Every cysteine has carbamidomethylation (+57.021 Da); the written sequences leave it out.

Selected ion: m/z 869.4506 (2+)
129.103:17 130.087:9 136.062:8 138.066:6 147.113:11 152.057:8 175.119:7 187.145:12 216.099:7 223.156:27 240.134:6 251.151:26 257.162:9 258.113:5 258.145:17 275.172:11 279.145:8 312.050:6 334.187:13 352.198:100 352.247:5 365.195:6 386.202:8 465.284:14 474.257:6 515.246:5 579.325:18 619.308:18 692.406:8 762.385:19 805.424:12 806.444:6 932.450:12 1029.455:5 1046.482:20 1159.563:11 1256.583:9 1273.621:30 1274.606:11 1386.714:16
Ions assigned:
  147.113 y1 +K
  275.172 y2 +Q
  619.308 y5 +SQE
  932.450 y8 +GQQ
  1046.482 y9 +N
  1159.563 y10 +I
  1273.621 y11 +N
  1386.714 y12 +I
  762.385 y13++ +H
  352.198 b3 +TIH
  465.284 b4 +I
  579.325 b5 +N
  692.406 b6 +I
  806.444 b7 +N
  129.103 y1-H2O
  130.087 y1-NH3
  257.162 y2-H2O
  258.145 y2-NH3
  386.202 y3-H2O
  515.246 y4-NH3
  1029.455 y9-NH3
  1256.583 y11-NH3
  334.187 b3-H2O
  187.145 a2
  216.099 int. QS
  223.156 int. IH-CO
  251.151 int. IH
  365.195 int. HIN
Matches: {"TIHININGQQSQEQK": "high"}
Formula: C72H120N24O26; Calculated mass: 1736.8806 Da; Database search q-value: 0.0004; Taxon: Caenorhabditis elegans; Measured neutral mass: 1736.887 Da; Peptide ends: one end was not made by the enzyme; Order not shown by the fragments: T1-I2, G8-Q10, S11-E13

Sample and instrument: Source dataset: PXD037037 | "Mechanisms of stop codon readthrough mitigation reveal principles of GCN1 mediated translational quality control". Species listed for the study: Caenorhabditis elegans and Homo sapiens. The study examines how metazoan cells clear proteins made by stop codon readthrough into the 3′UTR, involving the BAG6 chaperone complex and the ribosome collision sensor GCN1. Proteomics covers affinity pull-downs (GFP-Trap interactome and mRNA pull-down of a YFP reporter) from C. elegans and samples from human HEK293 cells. The peptides come from proteins digested with trypsin. Mass spectrometer Q Exactive HF, fragmentation HCD.